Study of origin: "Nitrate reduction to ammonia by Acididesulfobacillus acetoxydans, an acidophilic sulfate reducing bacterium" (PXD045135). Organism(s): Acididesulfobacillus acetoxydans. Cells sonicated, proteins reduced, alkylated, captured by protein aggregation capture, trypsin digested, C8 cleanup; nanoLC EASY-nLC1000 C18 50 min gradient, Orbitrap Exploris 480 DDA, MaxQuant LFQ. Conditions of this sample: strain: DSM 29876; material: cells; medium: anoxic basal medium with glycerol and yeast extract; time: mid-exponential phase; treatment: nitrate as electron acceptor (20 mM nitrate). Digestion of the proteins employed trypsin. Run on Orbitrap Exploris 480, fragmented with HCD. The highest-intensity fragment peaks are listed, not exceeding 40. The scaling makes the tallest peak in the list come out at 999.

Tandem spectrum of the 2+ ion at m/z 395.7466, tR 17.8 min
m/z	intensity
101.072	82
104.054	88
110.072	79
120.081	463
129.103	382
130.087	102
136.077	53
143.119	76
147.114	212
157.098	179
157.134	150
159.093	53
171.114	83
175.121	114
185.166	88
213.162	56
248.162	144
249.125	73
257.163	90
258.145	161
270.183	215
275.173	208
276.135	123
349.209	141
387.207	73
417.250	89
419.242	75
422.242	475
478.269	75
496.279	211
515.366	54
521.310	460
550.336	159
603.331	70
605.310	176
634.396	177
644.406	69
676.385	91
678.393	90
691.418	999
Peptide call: VGIVFQK [very high, 99%]
Mods: none
Elemental formula: C38H63N9O9
Theoretical neutral mass: 789.4749 Da
Precursor mass error: +4.8 ppm
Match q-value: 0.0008
Protein: Capsular polysaccharide biosynthesis protein CapD (DEACI_0264, A0A8S0W1N8)
Organism: Acididesulfobacillus acetoxydans
Neutral mass: 789.479 Da
Residues whose order the peaks leave open: none
Fragment ions:
- y6, 691.418
- y3, 422.242
- imm(F), 120.081
- y4, 521.310
- a2, 129.103
- b3, 270.183
- y1, 147.114
- y2, 275.173
- b2, 157.098
- y5, 634.396
- y2-NH3, 258.145
- int(FQ), 276.135
- y1-NH3, 130.087
- y2-H2O, 257.163
- int(GIVF), 417.250
- int(IV-CO), 185.166
- int(GI), 171.114
- imm(Q), 101.072
- int(GI-CO), 143.119
- int(IV), 213.162